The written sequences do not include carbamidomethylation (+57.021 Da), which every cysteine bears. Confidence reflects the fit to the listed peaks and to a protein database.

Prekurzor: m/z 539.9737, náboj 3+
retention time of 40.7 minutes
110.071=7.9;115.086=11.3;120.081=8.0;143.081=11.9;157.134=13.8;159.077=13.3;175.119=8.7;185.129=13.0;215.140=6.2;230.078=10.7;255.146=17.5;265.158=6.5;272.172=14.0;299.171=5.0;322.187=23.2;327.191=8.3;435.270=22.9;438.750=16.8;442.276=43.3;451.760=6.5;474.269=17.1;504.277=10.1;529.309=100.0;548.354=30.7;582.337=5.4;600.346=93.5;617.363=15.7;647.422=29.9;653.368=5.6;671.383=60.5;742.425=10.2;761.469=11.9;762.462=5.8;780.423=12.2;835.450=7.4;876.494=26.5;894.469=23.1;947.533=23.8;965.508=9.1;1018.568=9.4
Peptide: ALHILVNN(deam)AAASGLPR (70%); alternatively ALHILVN(deam)NAAASGLPR (30%)
Neutral mass: 1616.899 Da
Explained peaks for the leading candidate: 110.071 immonium H, 115.086 int(AA-CO), 143.081 int(AA), 157.134 a2, 159.077 int(AS), 175.119 y1, 185.129 b2, 230.078 int(NN(deam)), 255.146 y2-NH3, 265.158 y5^2, 272.172 y2, 322.187 b3, 327.191 y7-H2O^2, 435.270 b4, 438.750 b8^2, 442.276 y4, 474.269 b9^2, 529.309 y5, 548.354 b5, 582.337 y6-H2O, 600.346 y6, 647.422 b6, 653.368 y7-H2O, 671.383 y7, 742.425 y8, 761.469 b7, 876.494 b8, 947.533 b9, 1018.568 b10

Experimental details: Sample: Scophthalmus maximus. The sample was digested using trypsin. Fragmentation was carried out by HCD, with Q Exactive HF as the instrument.